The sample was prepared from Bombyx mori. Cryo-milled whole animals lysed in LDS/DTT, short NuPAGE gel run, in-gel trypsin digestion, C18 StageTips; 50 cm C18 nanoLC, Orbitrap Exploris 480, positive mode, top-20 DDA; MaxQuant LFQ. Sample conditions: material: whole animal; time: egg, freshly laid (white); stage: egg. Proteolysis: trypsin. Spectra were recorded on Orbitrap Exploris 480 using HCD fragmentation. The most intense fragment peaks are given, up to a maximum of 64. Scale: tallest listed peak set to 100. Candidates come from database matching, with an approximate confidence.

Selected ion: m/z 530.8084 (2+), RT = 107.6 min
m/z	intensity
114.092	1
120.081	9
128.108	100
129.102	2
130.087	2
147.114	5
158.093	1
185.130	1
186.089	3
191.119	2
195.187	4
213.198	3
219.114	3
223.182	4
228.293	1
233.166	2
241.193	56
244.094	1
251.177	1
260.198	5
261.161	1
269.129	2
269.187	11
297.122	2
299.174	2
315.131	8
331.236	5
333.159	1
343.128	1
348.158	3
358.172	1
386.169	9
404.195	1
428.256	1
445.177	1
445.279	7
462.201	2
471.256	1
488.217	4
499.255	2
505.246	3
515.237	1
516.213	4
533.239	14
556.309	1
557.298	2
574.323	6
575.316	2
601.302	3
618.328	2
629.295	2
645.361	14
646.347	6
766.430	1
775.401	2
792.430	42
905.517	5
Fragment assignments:
ion	m/z
y1 +K	147.114
y2 +I	260.198
y3 +A	331.236
y4 +N	445.279
y5 +E	574.323
y6 +A	645.361
y7 +F	792.430
y8 +I	905.517
b2 +[Acetyl]-LI	269.187
y1-18	129.102
y1-17	130.087
y4-17	428.256
y5-18	556.309
y5-17	557.298
y7-17	775.401
b2-18	251.177
a1	128.108
a2	241.193
internal NA-28	158.093
internal AI	185.130
internal NA	186.089
internal FA-28	191.119
internal FA	219.114
internal IF-28	233.166
internal EN	244.094
internal IF	261.161
internal AEN-18	297.122
internal NAI	299.174
internal AEN	315.131
internal FAE	348.158
internal AENA	386.169
internal FAEN	462.201
F immonium	120.081
Interpretation: [Acetyl]-LIFAENAIK 0.90
Elemental formula: C50H81N11O14
Mass error: +5.5 ppm
Intensity explained: 83%
Bond coverage: 8 of 8
Measured neutral mass: 1059.602 Da
Residues whose order the peaks leave open: none